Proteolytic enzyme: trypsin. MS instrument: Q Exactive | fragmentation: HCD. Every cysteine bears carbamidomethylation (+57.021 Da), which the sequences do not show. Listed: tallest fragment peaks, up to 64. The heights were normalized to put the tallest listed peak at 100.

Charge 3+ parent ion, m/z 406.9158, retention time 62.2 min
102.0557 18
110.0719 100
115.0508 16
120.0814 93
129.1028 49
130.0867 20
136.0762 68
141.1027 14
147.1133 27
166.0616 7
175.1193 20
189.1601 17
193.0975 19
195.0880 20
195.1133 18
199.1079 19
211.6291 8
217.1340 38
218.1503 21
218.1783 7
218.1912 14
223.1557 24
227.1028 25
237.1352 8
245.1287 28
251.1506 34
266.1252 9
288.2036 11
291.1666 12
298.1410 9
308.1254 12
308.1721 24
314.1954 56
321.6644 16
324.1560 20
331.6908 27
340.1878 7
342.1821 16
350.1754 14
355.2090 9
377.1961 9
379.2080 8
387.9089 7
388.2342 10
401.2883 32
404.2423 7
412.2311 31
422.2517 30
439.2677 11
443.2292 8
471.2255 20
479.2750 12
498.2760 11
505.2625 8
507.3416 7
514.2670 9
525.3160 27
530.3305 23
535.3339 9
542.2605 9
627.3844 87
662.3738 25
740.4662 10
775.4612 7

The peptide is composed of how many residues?
9 residues in total.

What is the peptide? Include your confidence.
K(gg)VHLPELLR
Estimated probability: 0.99
Other candidates: -

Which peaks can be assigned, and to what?
ion	m/z
y1	175.1193
y2	288.2036
y3	401.2883
y4	530.3305
y5	627.3844
y5 2+	314.1954
y6	740.4662
y7 2+	439.2677
b3	479.2750
internal-LPE	340.1878
imm(E)	102.0557
imm(H)	110.0719
Probably mixed in: FPPEASGYLHIGHAK/4 at m/z 406.71, with y1 147.1133, y2 218.1503, b2 245.1287, b3 342.1821, y3 355.2090, y4 412.2311, b4 471.2255, y5 525.3160, b5 542.2605, y6 662.3738, y7 775.4612